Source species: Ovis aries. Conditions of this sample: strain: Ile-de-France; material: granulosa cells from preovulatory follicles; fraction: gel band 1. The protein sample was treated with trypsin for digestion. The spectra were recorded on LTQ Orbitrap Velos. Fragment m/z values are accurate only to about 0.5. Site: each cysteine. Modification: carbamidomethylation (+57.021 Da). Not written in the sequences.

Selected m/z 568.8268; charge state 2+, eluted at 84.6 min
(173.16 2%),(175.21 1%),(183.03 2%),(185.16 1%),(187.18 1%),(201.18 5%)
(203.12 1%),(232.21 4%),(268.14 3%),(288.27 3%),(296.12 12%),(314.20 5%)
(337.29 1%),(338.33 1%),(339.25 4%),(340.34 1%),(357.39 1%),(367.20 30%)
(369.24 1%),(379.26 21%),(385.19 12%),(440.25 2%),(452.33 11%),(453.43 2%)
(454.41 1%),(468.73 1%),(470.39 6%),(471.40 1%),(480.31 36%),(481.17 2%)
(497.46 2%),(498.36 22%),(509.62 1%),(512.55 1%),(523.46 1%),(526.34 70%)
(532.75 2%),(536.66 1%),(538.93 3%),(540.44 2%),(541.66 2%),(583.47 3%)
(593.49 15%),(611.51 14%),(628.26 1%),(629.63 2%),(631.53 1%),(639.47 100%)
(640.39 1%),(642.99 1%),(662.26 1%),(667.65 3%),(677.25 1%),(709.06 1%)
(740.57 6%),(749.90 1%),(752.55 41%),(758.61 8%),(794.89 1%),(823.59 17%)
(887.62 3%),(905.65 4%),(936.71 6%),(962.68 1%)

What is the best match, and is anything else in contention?
EALAIIFFGR
Estimated confidence: 99%

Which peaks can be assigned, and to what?
639.47 y5, 526.34 y4, 752.55 y6, 480.31 b5-H2O, 367.20 b4-H2O, 498.36 b5, 379.26 y3, 823.59 y7, 593.49 b6-H2O, 611.51 b6, 385.19 b4, 296.12 b3-H2O, 758.61 b7, 740.57 b7-H2O, 470.39 a5, 936.71 y8, 314.20 b3, 201.18 b2, 232.21 y2, 905.65 b8, 583.47 a6, 887.62 b8-H2O, 183.03 b2-H2O, 481.17 b5-H2O 13C, 640.39 y5 13C

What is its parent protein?
Amine oxidase (JEQ12_002713, A0A835ZWH6), residues 436 to 445 (other genes whose proteins hold it: 1).

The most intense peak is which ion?
That's y5 at m/z 639.47, in other words the last 5 residues (IFFGR), charge 1+.

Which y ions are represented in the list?
y2, y3, y4, y5, y6, y7 and y8.

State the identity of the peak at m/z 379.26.
The signal at m/z 379.26 corresponds to y3, namely the last 3 residues (FGR), charge 1+.